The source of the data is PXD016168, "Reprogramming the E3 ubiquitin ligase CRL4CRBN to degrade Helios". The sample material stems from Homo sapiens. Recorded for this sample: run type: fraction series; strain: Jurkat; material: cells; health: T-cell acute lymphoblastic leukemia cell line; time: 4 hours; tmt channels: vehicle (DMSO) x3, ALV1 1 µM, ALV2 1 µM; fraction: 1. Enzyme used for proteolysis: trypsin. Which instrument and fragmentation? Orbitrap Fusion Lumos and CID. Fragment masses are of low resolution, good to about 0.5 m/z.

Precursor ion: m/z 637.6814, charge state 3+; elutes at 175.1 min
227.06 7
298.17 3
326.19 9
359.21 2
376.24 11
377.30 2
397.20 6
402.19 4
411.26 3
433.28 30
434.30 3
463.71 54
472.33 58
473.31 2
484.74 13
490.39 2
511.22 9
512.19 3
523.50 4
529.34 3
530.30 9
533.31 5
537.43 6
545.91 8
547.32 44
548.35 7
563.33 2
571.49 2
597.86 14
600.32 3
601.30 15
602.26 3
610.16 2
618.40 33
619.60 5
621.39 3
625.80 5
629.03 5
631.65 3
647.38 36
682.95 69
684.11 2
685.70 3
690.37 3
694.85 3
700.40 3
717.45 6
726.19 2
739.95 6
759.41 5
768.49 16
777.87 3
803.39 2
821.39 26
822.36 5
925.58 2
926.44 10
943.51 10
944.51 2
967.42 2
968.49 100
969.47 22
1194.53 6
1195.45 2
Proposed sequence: [TMT6plex]-DFESLFPEVANGK[TMT6plex] (prob. 0.99)
Modifications: a TMT 6/10/11-plex tag on the N-terminus and a TMT 6/10/11-plex tag on K13
Formula: C82[13C]8H137N17[15N]2O26
Precursor mass error: +1.7 ppm
Backbone bonds with an ion: 9 of 12
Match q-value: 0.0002
Protein match: Cobalamin trafficking protein CblD (MMADHC, Q9H3L0)
Residues: 160-172
Taxon: Homo sapiens
Precursor neutral mass: 1910.022 Da
Residues the ladder does not order: D1-E3, S4-L5
Ions assigned:
| m/z | ion |
|---|---|
| 376.24 | y1 |
| 433.28 | y2 |
| 547.32 | y3 |
| 618.40 | y4 |
| 717.45 | y5 |
| 943.51 | y7 |
| 472.33 | y7++ |
| 545.91 | y8++ |
| 621.39 | b3 |
| 821.39 | b5 |
| 968.49 | b6 |
| 484.74 | b6++ |
| 533.31 | b7++ |
| 1194.53 | b8 |
| 597.86 | b8++ |
| 647.38 | b9++ |
| 682.95 | b10++ |
| 739.95 | b11++ |
| 768.49 | b12++ |
| 529.34 | y3-H2O |
| 530.30 | y3-NH3 |
| 600.32 | y4-H2O |
| 601.30 | y4-NH3 |
| 700.40 | y5-NH3 |
| 926.44 | y7-NH3 |
| 690.37 | b4-H2O |
| 803.39 | b5-H2O |
| 377.30 | y1 isotope |
| 434.30 | y2 isotope |
| 548.35 | y3 isotope |
| 822.36 | b5 isotope |
| 944.51 | y7 isotope |
| 969.47 | b6 isotope |
| 1195.45 | b8 isotope |